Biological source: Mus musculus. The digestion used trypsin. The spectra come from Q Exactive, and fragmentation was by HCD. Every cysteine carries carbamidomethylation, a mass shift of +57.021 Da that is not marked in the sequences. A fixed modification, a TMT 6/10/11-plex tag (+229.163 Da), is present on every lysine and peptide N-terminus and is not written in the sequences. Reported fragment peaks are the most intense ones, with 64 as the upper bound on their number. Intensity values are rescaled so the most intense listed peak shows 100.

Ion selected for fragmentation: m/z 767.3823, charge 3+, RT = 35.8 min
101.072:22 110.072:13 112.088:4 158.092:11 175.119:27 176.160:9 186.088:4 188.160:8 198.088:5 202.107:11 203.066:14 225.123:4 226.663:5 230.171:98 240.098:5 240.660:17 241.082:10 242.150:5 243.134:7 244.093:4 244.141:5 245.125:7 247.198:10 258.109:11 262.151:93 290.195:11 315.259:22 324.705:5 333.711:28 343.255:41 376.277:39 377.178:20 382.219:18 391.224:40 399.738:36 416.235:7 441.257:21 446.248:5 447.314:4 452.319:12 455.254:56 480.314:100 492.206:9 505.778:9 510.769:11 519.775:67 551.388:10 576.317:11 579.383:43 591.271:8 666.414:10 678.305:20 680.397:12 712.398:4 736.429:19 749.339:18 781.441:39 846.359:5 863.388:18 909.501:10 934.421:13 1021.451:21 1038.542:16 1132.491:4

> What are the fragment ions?
Q immonium (101.07), H immonium (110.07), R-NH3 immonium (112.09), y_1-NH3 (158.09), y_1 (175.12), int AN (186.09), int SD (203.07), int EL-H2O (225.12), whole tag (230.17), int QE-H2O (240.10), b_2^2+ (240.66), int LQ (242.15), int EL (243.13), int DQ (244.09), y_2-H2O (244.14), y_2-NH3 (245.13), int QE (258.11), y_2 (262.15), b_3^2+ (290.20), a_1 (315.26), b_4-H2O^2+ (324.71), b_4^2+ (333.71), b_1 (343.26), y_3 (377.18), b_5-H2O^2+ (382.22), b_5^2+ (391.22), b_6-H2O^2+ (446.25), a_2 (452.32), b_6^2+ (455.25), b_2 (480.31), y_4 (492.21), b_7-H2O^2+ (510.77), b_7^2+ (519.78), a_3 (551.39), b_8^2+ (576.32), b_3 (579.38), y_5 (591.27), b_4 (666.41), y_6 (678.31), y_7 (749.34), b_5 (781.44), y_8-NH3 (846.36), y_8 (863.39), b_6 (909.50), y_9 (934.42), y_10 (1021.45), b_7 (1038.54), y_11-NH3 (1132.49)

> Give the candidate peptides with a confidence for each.
IHVSDQELQSANASVDDSR (confidence 99%)

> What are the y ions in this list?
y1, y2, y3, y4, y5, y6, y7, y8, y9 and y10.

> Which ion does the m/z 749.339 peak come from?
m/z 749.339 = y_7; the last 7 residues (ASVDDSR), charge 1+.

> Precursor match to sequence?
Compared with the calculated m/z (767.3821), the error amounts to +0.3 ppm.

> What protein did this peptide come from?
Ubiquitin-like modifier-activating enzyme 1 (Uba1, Q02053), residues 807 to 825.